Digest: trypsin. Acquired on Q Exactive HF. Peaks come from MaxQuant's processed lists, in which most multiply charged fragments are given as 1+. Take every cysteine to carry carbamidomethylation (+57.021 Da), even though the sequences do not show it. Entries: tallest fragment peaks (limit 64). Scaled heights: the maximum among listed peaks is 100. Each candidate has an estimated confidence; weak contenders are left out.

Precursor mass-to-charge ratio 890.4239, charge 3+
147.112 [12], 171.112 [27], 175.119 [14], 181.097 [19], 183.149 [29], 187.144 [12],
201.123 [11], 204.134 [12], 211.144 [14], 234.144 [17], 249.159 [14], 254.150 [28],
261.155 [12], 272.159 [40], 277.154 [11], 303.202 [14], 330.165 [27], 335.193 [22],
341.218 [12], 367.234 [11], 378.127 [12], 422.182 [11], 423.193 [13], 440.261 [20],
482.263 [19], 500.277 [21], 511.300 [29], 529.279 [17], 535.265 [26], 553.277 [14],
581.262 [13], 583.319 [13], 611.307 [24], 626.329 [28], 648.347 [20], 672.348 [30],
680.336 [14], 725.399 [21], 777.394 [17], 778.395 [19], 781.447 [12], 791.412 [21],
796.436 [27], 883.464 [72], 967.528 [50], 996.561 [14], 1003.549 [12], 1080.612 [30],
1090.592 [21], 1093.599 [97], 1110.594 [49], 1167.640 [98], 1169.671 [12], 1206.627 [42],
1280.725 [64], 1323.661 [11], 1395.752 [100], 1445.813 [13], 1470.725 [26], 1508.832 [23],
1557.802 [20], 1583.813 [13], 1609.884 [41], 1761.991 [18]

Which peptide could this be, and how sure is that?
- AVYCNSDIYLFDDPLSAVDAHVGK (prob. 99%)

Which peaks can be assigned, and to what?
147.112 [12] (y1), 171.112 [27] (b2), 175.119 [14] (unknown), 181.097 [19] (unknown), 183.149 [29] (unknown), 187.144 [12] (unknown),
201.123 [11] (unknown), 204.134 [12] (y2), 211.144 [14] (unknown), 234.144 [17] (unknown), 249.159 [14] (unknown), 254.150 [28] (int. LSA-H2O),
261.155 [12] (unknown), 272.159 [40] (int. LSA), 277.154 [11] (unknown), 303.202 [14] (y3), 330.165 [27] (unknown), 335.193 [22] (unknown),
341.218 [12] (unknown), 367.234 [11] (unknown), 378.127 [12] (int. FDD), 422.182 [11] (unknown), 423.193 [13] (unknown), 440.261 [20] (y4),
482.263 [19] (unknown), 500.277 [21] (unknown), 511.300 [29] (y5), 529.279 [17] (unknown), 535.265 [26] (unknown), 553.277 [14] (unknown),
581.262 [13] (unknown), 583.319 [13] (unknown), 611.307 [24] (unknown), 626.329 [28] (y6), 648.347 [20] (unknown), 672.348 [30] (unknown),
680.336 [14] (unknown), 725.399 [21] (y7), 777.394 [17] (unknown), 778.395 [19] (unknown), 781.447 [12] (unknown), 791.412 [21] (unknown),
796.436 [27] (y8), 883.464 [72] (y9), 967.528 [50] (unknown), 996.561 [14] (y10), 1003.549 [12] (unknown), 1080.612 [30] (unknown),
1090.592 [21] (unknown), 1093.599 [97] (y11), 1110.594 [49] (unknown), 1167.640 [98] (unknown), 1169.671 [12] (unknown), 1206.627 [42] (unknown),
1280.725 [64] (unknown), 1323.661 [11] (y13), 1395.752 [100] (unknown), 1445.813 [13] (unknown), 1470.725 [26] (y14), 1508.832 [23] (unknown),
1557.802 [20] (unknown), 1583.813 [13] (y15), 1609.884 [41] (unknown), 1761.991 [18] (unknown)

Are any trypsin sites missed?
Count: 0.